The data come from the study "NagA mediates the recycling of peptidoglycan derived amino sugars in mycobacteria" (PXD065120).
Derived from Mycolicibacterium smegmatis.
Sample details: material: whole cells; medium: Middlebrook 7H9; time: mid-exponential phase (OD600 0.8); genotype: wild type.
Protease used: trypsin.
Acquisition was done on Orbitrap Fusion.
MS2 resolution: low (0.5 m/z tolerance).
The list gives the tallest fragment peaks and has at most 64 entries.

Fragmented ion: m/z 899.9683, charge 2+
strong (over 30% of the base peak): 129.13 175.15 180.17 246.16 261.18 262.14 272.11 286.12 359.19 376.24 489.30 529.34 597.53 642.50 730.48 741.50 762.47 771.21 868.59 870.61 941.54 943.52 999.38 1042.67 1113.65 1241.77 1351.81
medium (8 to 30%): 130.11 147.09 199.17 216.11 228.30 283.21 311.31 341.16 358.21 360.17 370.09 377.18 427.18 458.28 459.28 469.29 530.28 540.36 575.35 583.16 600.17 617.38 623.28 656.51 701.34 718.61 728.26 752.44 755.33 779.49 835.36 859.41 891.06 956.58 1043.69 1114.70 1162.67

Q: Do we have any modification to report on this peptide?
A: The answer is no.

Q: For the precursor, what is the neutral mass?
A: Computed: 1797.922 Da. Method: (m/z − 1.00728) × 2.

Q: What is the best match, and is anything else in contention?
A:
#1 LGDGSGAQATAEVLAVSPR	0.99

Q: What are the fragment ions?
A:
m/z 175.15: y(1)
m/z 272.11: y(2)
m/z 286.12: b(3)
m/z 341.16: y(3)-H2O
m/z 359.19: y(3)
m/z 360.17: y(3) iso1
m/z 458.28: y(4)
m/z 469.29: b(6)-H2O
m/z 529.34: y(5)
m/z 540.36: b(7)-H2O
m/z 642.50: y(6)
m/z 741.50: y(7)
m/z 870.61: y(8)
m/z 891.06: p-H2O++
m/z 941.54: y(9)
m/z 1042.67: y(10)
m/z 1043.69: y(10) iso1
m/z 1113.65: y(11)
m/z 1114.70: y(11) iso1
m/z 1241.77: y(12)

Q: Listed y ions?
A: y1, y2, y3, y4, y5, y6, y7, y8, y9, y10, y11 and y12.

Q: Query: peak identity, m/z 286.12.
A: m/z: 286.12 | Ion: b(3) | Description: the first 3 residues (LGD), charge 1+

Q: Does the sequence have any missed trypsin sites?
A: Missed cleavages: none.